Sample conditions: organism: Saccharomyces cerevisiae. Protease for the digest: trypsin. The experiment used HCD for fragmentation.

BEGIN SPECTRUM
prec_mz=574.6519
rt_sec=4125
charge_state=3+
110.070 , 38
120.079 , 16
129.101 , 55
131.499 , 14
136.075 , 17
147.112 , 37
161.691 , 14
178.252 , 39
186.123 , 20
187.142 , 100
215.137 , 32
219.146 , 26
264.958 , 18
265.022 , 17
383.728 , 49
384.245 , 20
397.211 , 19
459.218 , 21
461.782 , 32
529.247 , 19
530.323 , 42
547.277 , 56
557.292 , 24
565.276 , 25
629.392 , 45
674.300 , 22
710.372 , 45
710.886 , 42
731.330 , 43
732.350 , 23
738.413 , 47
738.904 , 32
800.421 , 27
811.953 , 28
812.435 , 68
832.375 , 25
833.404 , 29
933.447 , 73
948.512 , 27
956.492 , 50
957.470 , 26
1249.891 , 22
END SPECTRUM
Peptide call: VFNARPDGVHVINVGK 0.99
PTMs: none
Elemental formula: C77H124N24O21
Theoretical neutral mass: 1720.9373 Da
Error: -2.0 ppm
Share of listed intensity explained: 41%
Cleavages seen: 8 of 15
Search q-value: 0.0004
Residues the ladder does not order: N3-D7, G8-V9, I12-N13, V14-G15
Identified fragments:
m/z 147.112: y1
m/z 530.323: y5
m/z 629.392: y6
m/z 383.728: y7++
m/z 461.782: y9++
m/z 738.413: y14++
m/z 811.953: y15++
m/z 956.492: b9
m/z 547.277: b10++
m/z 710.372: b13++
m/z 129.101: y1-H2O
m/z 186.123: y2-H2O
m/z 219.146: a2
m/z 110.070: Imm-H
m/z 120.079: Imm-F